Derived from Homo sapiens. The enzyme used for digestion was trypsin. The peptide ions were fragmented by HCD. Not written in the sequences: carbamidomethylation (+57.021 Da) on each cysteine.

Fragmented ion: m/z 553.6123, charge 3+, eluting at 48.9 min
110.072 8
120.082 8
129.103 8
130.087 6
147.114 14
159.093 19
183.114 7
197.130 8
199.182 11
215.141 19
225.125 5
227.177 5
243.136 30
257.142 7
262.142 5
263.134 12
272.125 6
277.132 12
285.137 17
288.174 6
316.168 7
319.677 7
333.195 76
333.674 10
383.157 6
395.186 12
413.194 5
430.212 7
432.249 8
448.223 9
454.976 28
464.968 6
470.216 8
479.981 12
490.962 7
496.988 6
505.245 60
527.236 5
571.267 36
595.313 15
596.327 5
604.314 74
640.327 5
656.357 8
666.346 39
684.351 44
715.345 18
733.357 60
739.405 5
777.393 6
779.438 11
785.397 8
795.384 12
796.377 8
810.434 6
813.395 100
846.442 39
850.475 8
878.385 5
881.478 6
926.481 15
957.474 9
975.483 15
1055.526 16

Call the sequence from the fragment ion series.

Charge 3+ and m/z 553.6123 put the neutral mass of the precursor at 1657.815 Da.

y series | from C-terminus | start H2O + H+ (19.018):
y1 147.114: +128.096 = K
y2 333.195: +186.081 = W
y3 448.223: +115.028 = D
y4 505.245: +57.022 = G
y5 604.314: +99.069 = V
y6 733.357: +129.043 = E
y7 846.442: +113.085 = L/I
y8 975.483: +129.041 = E
Subtracting the last y ion from MH+: 683.34 = an open gap

b-ion ladder, read starting at the N-terminus, from a single proton (1.007):
b2 285.137: +284.130 = perhaps F + H (order unknown)
b3 413.194: +128.057 = Q
b4 470.216: +57.022 = G
b5 571.267: +101.051 = T
b6 684.351: +113.084 = L/I
b7 813.395: +129.044 = E
b8 926.481: +113.086 = L/I
b9 1055.526: +129.045 = E

Reading, N- to C-terminus: [gap 284.130]QGTLELEVGDWK (unresolved stretches are given as masses). L is written for L/I.

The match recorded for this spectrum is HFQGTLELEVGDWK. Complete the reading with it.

HF weighs 284.127, for the gap of 284.130.
Peptide mass: 1657.810 Da (calculated).

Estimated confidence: almost certain
Interpreted peaks: b(7) 813.395 | y(2) 333.195 | y(5) 604.314 | y(4) 505.245 | y(6) 733.357 | b(6) 684.351 | b(6)-H2O 666.346 | y(7) 846.442 | b(5) 571.267 | int(LE) 243.136 | imm. W 159.093 | int(TL) 215.141 | y(6)-H2O 715.345 | b(2) 285.137 | b(9) 1055.526 | b(8) 926.481 | y(10)(2+) 595.313 | y(8) 975.483 | y(1) 147.114 | b(7)-H2O 795.384 | b(3)-H2O 395.186 | b(5)-H2O(2+) 277.132 | b(6)-H2O(2+) 333.674 | y(3) 448.223 | y(8)-H2O 957.474 | a(7) 785.397 | y(1)-H2O 129.103 | b(4) 470.216 | imm. H 110.072 | a(6) 656.357 | int(TL-H2O) 197.130 | imm. F 120.082 | y(2)-NH3 316.168 | y(3)-H2O 430.212 | a(2) 257.142 | int(VGD) 272.125 | y(1)-NH3 130.087 | b(3) 413.194 | int(LE-H2O) 225.125